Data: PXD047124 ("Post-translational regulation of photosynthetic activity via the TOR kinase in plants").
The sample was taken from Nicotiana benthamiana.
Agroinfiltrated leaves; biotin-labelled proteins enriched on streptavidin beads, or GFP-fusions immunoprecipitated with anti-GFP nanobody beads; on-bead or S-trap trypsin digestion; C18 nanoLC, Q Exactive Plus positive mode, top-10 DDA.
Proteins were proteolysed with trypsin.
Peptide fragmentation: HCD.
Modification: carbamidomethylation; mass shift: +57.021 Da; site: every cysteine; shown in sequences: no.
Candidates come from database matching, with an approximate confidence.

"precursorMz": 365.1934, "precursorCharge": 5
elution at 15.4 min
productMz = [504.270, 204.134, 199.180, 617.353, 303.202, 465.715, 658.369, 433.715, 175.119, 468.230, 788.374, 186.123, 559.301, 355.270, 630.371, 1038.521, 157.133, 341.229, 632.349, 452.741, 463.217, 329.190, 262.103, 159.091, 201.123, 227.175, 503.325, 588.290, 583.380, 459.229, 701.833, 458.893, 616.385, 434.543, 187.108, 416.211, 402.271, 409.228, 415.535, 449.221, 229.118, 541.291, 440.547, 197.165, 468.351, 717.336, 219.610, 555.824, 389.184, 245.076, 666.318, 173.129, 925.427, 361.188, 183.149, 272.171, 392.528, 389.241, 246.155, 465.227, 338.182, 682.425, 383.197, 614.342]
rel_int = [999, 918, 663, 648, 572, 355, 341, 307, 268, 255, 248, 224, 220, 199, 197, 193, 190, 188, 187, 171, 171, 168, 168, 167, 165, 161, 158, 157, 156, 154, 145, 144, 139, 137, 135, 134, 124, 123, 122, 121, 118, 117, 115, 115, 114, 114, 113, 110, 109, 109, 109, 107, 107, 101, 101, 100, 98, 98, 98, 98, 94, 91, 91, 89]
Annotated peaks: 204.134 (y2), 303.202 (y3), 402.271 (y4), 341.229 (b3), 559.301 (b5), 788.374 (b8), 925.427 (b9), 463.217 (b9++), 1038.521 (b10), 588.290 (b11++), 392.528 (b11+++), 440.547 (b13+++), 186.123 (y2-H2O), 187.108 (y2-NH3), 541.291 (b5-H2O), 701.833 (b14-H2O++), 157.133 (a2), 338.182 (internal IHS)
Match: ALRMSGGDHIHSGTVVGK
Confidence in the match: 0.99
Mods: none
Calculated mass: 1820.9316 Da
Intensity explained: 31%
Measured neutral mass: 1820.931 Da
Stretches of unproven order: A1-R3, M4-S5, G6-D8, S12-G13, G17-K18